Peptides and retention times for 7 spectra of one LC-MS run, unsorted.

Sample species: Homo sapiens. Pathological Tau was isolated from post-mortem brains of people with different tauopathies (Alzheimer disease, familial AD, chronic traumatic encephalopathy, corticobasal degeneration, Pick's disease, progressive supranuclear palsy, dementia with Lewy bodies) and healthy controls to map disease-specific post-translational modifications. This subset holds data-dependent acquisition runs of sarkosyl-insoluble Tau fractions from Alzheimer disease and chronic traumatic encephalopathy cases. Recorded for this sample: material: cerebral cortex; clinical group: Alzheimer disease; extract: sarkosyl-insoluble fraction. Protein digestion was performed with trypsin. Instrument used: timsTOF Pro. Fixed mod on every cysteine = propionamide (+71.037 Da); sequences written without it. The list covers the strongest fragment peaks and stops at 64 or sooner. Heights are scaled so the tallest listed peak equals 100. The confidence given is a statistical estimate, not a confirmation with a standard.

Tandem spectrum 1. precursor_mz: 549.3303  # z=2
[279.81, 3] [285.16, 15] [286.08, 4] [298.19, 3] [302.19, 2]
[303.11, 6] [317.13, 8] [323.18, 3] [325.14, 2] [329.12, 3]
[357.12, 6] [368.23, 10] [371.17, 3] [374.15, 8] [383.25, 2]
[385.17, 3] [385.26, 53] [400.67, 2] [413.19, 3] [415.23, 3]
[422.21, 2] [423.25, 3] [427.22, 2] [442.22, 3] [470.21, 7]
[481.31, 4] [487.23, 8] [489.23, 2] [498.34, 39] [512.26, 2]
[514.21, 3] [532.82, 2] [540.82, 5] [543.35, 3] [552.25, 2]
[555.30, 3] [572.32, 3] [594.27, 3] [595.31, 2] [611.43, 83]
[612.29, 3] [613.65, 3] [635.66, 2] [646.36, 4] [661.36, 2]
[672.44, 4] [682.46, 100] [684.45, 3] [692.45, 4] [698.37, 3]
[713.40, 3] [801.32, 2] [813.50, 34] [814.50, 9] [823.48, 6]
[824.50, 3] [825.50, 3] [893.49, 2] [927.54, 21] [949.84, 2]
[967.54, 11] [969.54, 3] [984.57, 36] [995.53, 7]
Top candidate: IGNMALLPIR (very high)
Labelled peaks: b3 = 285.16, internal-GNM = 303.11, internal-NMA = 317.13, y3-NH3 = 368.23, y3 = 385.26, b5-NH3 = 470.21, y4-NH3 = 481.31, b5 = 487.23, y4 = 498.34, p-NH3++ = 540.82, y5 = 611.43, y6 = 682.46, b7 = 713.40, y7 = 813.50, y8 = 927.54, y9-NH3 = 967.54, y9 = 984.57
RT (min): 67.5

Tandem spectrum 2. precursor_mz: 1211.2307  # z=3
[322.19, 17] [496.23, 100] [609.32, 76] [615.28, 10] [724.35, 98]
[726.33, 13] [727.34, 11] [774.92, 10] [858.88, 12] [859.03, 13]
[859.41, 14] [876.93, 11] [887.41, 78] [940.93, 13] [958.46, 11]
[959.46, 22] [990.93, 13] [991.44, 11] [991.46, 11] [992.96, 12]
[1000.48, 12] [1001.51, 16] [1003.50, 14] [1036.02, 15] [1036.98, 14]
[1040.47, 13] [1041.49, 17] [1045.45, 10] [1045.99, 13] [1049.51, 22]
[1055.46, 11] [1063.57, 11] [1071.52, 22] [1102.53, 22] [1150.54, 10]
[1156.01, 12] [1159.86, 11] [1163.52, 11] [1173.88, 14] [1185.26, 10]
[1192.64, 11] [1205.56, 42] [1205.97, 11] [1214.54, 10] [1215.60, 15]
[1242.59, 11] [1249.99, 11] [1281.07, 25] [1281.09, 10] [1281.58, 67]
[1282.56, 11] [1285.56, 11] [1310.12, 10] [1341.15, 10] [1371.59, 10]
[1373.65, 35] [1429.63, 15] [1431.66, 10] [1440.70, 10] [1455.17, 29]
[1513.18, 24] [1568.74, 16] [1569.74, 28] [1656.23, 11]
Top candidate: NATLSVHQLVENTDETYCIDNEALYDICFR (very high)
Labelled peaks: y2 = 322.19, y3 = 496.23, y4 = 609.32, y5 = 724.35, y13++ = 858.88, b16++ = 876.93, y6 = 887.41, b17++ = 958.46, y15++ = 990.93, y7 = 1000.48, b18-NH3++ = 1036.98, y16++ = 1055.46, b10 = 1063.57, y8 = 1071.52, b20-H2O++ = 1150.54, y18++ = 1163.52, b11 = 1192.64, p-NH3+++ = 1205.56, b22++ = 1281.07, b22++ M+1 = 1281.58, y11 = 1429.63, y23++ = 1455.17, b27++ = 1568.74
RT (min): 96.4

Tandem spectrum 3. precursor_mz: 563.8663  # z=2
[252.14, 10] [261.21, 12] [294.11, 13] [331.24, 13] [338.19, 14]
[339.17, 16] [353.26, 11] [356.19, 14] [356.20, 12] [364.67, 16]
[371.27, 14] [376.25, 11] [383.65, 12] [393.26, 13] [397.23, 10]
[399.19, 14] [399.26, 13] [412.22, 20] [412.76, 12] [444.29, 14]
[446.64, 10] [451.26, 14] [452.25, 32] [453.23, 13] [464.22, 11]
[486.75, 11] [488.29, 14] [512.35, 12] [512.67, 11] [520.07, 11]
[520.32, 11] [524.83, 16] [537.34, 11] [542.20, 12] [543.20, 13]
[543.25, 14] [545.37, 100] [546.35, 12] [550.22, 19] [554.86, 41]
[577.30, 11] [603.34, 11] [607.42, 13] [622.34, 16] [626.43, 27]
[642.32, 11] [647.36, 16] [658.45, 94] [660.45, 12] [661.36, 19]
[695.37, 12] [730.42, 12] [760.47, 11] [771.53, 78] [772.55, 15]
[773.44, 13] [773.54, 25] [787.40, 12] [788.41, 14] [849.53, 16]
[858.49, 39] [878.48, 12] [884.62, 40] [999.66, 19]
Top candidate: QNLLILTAIK (very high)
Labelled peaks: y3 = 331.24, b3-H2O = 338.19, b3-NH3 = 339.17, b3 = 356.20, internal-ILTA = 399.26, b4-H2O = 451.26, b4-NH3 = 452.25, y5 = 545.37, p-H2O++ = 554.86, y6 = 658.45, y7 = 771.53, b8-H2O = 849.53, y8 = 884.62
RT (min): 73.8

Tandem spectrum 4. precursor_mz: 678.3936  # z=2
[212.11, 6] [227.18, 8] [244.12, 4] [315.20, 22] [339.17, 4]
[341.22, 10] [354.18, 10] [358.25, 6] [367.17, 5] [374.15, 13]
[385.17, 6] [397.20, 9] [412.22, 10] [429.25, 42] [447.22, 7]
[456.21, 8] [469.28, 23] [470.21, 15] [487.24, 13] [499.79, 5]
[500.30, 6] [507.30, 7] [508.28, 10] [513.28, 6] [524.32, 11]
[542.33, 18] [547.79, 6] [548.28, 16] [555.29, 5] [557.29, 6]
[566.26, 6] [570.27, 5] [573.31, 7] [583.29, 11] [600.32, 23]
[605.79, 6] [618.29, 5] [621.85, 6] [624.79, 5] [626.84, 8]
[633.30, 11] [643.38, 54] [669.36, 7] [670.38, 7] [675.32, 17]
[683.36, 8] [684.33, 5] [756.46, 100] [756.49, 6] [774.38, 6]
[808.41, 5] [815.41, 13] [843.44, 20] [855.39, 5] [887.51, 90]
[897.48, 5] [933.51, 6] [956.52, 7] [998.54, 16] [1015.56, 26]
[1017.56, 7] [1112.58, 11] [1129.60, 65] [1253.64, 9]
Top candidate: LINQMLTINPAK (very high)
Labelled peaks: internal-NP = 212.11, y3 = 315.20, b3 = 341.22, internal-NQM = 374.15, y4-NH3 = 412.22, y4 = 429.25, b4 = 469.28, internal-INQM = 487.24, y9++ = 508.28, y5 = 542.33, b5-NH3 = 583.29, b5 = 600.32, y11++ = 621.85, y6 = 643.38, y7 = 756.46, y8 = 887.51, y9-NH3 = 998.54, y9 = 1015.56, y10-NH3 = 1112.58, y10 = 1129.60
RT (min): 60.3

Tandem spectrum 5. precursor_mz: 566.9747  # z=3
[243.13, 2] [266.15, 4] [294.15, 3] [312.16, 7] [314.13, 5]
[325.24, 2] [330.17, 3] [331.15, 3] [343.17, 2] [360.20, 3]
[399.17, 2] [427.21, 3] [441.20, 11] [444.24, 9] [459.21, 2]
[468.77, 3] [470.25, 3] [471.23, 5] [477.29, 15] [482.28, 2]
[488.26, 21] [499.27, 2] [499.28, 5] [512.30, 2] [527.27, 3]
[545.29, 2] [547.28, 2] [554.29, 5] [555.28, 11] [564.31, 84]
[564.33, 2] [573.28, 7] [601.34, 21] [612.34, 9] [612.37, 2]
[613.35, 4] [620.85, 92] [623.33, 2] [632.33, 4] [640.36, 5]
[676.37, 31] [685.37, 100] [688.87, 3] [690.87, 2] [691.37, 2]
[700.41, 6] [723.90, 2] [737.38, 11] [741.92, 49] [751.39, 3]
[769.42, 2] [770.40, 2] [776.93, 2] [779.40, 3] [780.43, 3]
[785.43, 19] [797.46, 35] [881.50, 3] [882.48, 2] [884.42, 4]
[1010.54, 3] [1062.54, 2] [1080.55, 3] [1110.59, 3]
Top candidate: ESLELCRPVLQQGR (very high)
Labelled peaks: internal-LE = 243.13, b3-H2O = 312.16, b3 = 330.17, internal-CR = 331.15, y3-NH3 = 343.17, y3 = 360.20, b4-H2O = 441.20, internal-LCR = 444.24, b4 = 459.21, y8-NH3++ = 468.77, y4-H2O = 470.25, y4-NH3 = 471.23, y8++ = 477.29, y4 = 488.26, b5-H2O = 554.29, y9++ = 564.31, internal-ELCR = 573.28, y5 = 601.34, y10-NH3++ = 612.34, y10++ = 620.85, y11-H2O++ = 676.37, y11++ = 685.37, y6 = 700.41, y12++ = 741.92, y13-NH3++ = 776.93, y7-NH3 = 780.43, y13++ = 785.43, y7 = 797.46, b7-H2O = 884.42, b9-H2O = 1080.55, y9-NH3 = 1110.59
RT (min): 45.2

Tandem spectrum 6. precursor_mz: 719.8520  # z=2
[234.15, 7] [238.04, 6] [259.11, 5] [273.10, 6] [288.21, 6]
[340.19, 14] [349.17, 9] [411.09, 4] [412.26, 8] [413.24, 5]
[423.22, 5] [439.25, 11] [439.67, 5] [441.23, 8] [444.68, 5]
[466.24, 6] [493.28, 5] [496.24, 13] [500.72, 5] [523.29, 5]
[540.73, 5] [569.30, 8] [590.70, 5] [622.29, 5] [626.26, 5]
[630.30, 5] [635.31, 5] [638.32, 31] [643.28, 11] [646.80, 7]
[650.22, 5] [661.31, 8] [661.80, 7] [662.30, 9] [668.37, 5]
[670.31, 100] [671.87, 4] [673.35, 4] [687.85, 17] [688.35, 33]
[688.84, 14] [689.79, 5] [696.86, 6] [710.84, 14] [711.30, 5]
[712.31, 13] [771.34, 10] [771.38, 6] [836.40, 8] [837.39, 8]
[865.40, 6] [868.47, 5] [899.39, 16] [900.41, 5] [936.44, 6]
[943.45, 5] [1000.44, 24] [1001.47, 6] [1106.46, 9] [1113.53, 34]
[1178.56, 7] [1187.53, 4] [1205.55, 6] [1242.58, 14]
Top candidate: VPELTQQM[+15.9949]FDSK (very high)
Labelled peaks: y2 = 234.15, internal-PEL = 340.19, y3 = 349.17, b4 = 439.25, y4 = 496.24, y8++ = 500.72, y5-NH3 = 626.26, y11-CH4SO++ = 638.32, y5 = 643.28, y11-H2O++ = 661.31, y11-NH3++ = 661.80, y11-NH3++ M+1 = 662.30, b6 = 668.37, y11++ = 670.31, p-CH4SO++ = 687.85, p-H2O++ = 710.84, y6 = 771.34, y7 = 899.39, y8-CH4SO = 936.44, b8 = 943.45, y8 = 1000.44, y9 = 1113.53, y10-CH4SO = 1178.56, b10-H2O = 1187.53, b10 = 1205.55, y10 = 1242.58
RT (min): 41.5

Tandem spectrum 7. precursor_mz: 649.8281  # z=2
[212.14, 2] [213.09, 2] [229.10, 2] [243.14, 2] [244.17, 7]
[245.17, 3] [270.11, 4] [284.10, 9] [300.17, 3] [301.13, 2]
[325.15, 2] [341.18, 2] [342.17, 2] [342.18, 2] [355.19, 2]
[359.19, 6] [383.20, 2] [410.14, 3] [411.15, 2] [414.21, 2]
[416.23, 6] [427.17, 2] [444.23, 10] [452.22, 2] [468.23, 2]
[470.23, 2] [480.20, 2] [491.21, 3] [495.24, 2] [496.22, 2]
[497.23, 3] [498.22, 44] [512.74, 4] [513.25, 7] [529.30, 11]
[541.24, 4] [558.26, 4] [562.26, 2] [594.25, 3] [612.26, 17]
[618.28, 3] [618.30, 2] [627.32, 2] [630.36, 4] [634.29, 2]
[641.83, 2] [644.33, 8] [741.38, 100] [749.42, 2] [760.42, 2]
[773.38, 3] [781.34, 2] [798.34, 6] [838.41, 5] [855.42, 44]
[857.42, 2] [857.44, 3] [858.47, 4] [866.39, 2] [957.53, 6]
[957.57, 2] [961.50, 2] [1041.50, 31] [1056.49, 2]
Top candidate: GSIWNPDGIDPK (very high)
Labelled peaks: internal-PD = 213.09, y2 = 244.17, internal-PDG = 270.11, internal-IW = 300.17, internal-WN = 301.13, y3-H2O = 341.18, y3-NH3 = 342.17, y3 = 359.19, internal-IWN = 414.21, a4 = 416.23, b4 = 444.23, internal-PDGID = 498.22, y9-NH3++ = 512.74, y5 = 529.30, b5-NH3 = 541.24, b5 = 558.26, y6 = 644.33, y7 = 741.38, y8-NH3 = 838.41, y8 = 855.42, y9 = 1041.50
RT (min): 54.8